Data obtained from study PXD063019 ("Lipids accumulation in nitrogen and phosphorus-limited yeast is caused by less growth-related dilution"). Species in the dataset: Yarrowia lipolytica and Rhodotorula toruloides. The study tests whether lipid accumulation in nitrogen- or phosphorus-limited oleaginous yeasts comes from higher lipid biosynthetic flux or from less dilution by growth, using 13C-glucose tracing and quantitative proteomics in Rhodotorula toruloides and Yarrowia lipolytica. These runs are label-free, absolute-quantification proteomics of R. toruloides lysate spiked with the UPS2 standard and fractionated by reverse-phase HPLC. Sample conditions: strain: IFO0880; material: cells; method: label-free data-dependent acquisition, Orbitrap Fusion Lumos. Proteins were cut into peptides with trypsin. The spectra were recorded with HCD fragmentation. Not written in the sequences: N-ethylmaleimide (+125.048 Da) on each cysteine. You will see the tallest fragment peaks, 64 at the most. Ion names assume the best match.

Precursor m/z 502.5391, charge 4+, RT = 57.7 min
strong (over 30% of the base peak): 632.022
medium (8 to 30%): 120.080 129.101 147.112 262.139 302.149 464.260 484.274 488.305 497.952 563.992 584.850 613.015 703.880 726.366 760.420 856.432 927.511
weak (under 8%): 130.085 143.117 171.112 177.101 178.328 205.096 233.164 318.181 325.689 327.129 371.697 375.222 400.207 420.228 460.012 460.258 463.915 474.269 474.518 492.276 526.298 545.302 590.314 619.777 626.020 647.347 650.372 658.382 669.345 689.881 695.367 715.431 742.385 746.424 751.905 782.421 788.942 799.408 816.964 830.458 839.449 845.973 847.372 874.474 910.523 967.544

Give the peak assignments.
m/z 120.080: immonium F
m/z 129.101: y1-H2O
m/z 130.085: y1-NH3
m/z 143.117: a2
m/z 147.112: y1
m/z 171.112: b2
m/z 177.101: int(GF-CO)
m/z 205.096: int(GF)
m/z 262.139: y2
m/z 318.181: b3
m/z 327.129: int(PDN)
m/z 375.222: y3
m/z 420.228: b7^2+
m/z 460.012: y15^4+
m/z 464.260: y8^2+
m/z 474.269: y16^4+
m/z 474.518: y16^4+ isotope
m/z 488.305: y4
m/z 526.298: y13^3+
m/z 563.992: y14^3+
m/z 584.850: y10^2+
m/z 613.015: y15^3+
m/z 632.022: y16^3+
m/z 695.367: b12-NH3^2+
m/z 703.880: b12^2+
m/z 715.431: y6
m/z 751.905: b13-NH3^2+
m/z 760.420: b13^2+
m/z 788.942: y13^2+
m/z 816.964: b14^2+
m/z 830.458: y7
m/z 839.449: b7
m/z 927.511: y8

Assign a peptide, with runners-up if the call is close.
1. LGFIHRDIKPDNILIDK (confidence 0.98)